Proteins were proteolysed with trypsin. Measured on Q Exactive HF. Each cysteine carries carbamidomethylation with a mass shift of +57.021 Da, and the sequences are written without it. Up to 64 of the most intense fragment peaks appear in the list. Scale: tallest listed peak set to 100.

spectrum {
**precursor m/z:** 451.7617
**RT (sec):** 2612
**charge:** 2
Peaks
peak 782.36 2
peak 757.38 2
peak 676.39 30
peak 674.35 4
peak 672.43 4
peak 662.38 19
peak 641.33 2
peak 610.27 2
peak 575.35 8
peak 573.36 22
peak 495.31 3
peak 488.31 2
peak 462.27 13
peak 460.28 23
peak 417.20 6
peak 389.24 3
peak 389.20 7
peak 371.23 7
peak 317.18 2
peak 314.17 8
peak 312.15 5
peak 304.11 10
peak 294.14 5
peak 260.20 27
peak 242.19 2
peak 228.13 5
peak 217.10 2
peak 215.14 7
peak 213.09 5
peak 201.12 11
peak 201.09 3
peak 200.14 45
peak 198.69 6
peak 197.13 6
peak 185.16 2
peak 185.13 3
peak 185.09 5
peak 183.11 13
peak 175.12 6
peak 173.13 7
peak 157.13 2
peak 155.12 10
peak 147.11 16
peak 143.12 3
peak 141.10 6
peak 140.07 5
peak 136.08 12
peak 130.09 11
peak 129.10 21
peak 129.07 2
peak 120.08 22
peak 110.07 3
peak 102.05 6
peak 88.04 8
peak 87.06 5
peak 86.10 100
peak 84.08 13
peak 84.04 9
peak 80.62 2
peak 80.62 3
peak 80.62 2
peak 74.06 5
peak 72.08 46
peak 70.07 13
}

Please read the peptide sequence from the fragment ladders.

The neutral mass calculated from the precursor m/z 451.7617 and charge 2+ is 901.509 Da.

Starting from water plus a proton (19.018), the y series reads from the C-terminus:
y1 147.11: +128.09 = K
y2 260.20: +113.09 = L/I
y3 389.24: +129.04 = E
y4 460.28: +71.04 = A
y5 573.36: +113.08 = L/I
y6 672.43: +99.07 = V
Intact peptide (MH+) less the final y ion: 230.09 = a mass that would fit E + T

The steps fix [gap 230.09]VLAELK, where a mass stands for residues that they leave open. L = Leu or Ile.

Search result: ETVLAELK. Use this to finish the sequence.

230.09 = ET (calculated 230.090)
Total: 901.512 Da calculated, 901.509 Da from the precursor.

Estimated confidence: 0.99
Ion assignments:
m/z 72.08: imm. V
m/z 74.06: imm. T
m/z 84.04: imm. E-H2O
m/z 84.08: imm. K-NH3
m/z 86.10: imm. L/I
m/z 102.05: a1
m/z 129.10: y1-H2O
m/z 130.09: y1-NH3
m/z 147.11: y1
m/z 157.13: internal-LA-CO
m/z 173.13: internal-TV-CO
m/z 183.11: internal-TV-H2O
m/z 185.13: internal-LA
m/z 201.09: internal-AE
m/z 201.12: internal-TV
m/z 213.09: b2-H2O
m/z 242.19: y2-H2O
m/z 260.20: y2
m/z 312.15: b3-H2O
m/z 314.17: internal-LAE
m/z 371.23: y3-H2O
m/z 389.24: y3
m/z 460.28: y4
m/z 573.36: y5
m/z 672.43: y6